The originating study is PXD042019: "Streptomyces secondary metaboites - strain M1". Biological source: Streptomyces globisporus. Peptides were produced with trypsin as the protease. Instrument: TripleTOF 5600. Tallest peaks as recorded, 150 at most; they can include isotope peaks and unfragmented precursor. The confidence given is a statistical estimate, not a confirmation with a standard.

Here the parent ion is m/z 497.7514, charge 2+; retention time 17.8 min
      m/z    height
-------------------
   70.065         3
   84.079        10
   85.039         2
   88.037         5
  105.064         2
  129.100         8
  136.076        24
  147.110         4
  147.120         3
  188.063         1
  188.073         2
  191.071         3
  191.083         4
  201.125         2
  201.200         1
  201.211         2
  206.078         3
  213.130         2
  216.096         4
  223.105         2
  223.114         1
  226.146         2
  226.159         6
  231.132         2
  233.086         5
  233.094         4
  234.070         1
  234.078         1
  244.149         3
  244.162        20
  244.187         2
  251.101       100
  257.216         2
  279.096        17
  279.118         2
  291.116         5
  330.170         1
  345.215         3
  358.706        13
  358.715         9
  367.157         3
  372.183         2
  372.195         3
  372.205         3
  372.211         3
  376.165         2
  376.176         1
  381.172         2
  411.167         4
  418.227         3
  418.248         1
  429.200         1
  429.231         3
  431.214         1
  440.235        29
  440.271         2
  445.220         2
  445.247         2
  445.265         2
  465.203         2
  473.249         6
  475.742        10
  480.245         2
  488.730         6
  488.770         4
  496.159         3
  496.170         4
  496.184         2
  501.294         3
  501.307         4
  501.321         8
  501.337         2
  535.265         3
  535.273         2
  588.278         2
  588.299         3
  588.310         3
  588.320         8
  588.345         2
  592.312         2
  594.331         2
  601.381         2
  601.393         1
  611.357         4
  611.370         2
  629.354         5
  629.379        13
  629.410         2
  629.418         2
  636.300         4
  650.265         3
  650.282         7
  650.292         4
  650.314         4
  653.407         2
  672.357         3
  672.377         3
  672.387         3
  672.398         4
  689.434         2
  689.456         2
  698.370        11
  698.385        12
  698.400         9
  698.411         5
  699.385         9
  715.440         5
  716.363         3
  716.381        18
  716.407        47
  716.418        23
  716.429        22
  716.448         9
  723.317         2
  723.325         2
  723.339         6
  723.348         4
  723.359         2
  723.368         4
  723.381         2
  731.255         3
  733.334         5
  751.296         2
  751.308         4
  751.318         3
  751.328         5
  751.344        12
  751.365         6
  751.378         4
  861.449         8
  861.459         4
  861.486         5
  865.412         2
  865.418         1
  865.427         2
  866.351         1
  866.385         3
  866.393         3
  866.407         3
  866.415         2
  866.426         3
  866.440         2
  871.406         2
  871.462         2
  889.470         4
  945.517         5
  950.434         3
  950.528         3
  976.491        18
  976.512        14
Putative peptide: DYSQRTPK 99%
Molecular formula: C42H67N13O15
Error: +0.3 ppm
Bonds covered: 7 of 7
Neutral mass: 993.488 Da
Annotation: immonium P 70.07 | immonium Y 136.08 | y1+ 147.11 | y2+ 244.16 | a2+ 251.10 | b2+ 279.10 | y3+ 345.22 | y6++ 358.71 | b6++ 376.18 | y7++ 440.24 | int. SQRT 473.25 | y4+ 501.32 | int. YSQR 535.27 | y5-H2O+ 611.36 | y5+ 629.38 | b5+ 650.29 | y6-H2O+ 698.40 | y6+ 716.41 | a6+ 723.35 | b6-H2O+ 733.33 | b6+ 751.34 | y7-H2O+ 861.46